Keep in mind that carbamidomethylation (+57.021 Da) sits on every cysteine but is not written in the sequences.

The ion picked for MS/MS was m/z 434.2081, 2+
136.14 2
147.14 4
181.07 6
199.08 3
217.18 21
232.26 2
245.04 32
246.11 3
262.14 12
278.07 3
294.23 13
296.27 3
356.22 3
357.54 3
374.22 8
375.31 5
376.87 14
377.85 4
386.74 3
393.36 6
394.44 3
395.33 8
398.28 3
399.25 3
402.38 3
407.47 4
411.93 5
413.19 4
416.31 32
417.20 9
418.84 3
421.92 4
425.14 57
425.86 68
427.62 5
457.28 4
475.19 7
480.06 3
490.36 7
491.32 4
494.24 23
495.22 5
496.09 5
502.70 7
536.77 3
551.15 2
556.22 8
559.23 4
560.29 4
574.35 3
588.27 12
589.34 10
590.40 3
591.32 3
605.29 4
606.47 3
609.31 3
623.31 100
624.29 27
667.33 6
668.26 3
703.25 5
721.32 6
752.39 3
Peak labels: 623.31 y5, 425.14 prec-H2O^2, 245.04 b2, 624.29 y5 13C, 494.24 y4, 217.18 a2, 376.87 y6^2, 294.23 y2, 556.22 b5-H2O, 374.22 b3, 475.19 b4, 721.32 b6, 393.36 y3, 703.25 b6-H2O, 495.22 y4 13C, 147.14 y1, 356.22 b3-H2O, 752.39 y6, 574.35 b5
ID: DEETVFK (99%)
PTMs: none
Molecular formula: C38H58N8O15
Intensity explained: 54%
Bond coverage: 6 of 6
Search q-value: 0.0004
Organism: Ceratopteris richardii
Observed mass: 866.402 Da
Order not fixed by the main ion series: none

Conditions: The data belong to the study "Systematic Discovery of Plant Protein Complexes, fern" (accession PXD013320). The sample is from Ceratopteris richardii. Sample details: run type: fraction series; material: frond extract; extract: native extract, size exclusion chromatography. Proteins were digested with trypsin. Acquisition was done on Orbitrap Fusion. Fragment tolerance: 0.5 m/z.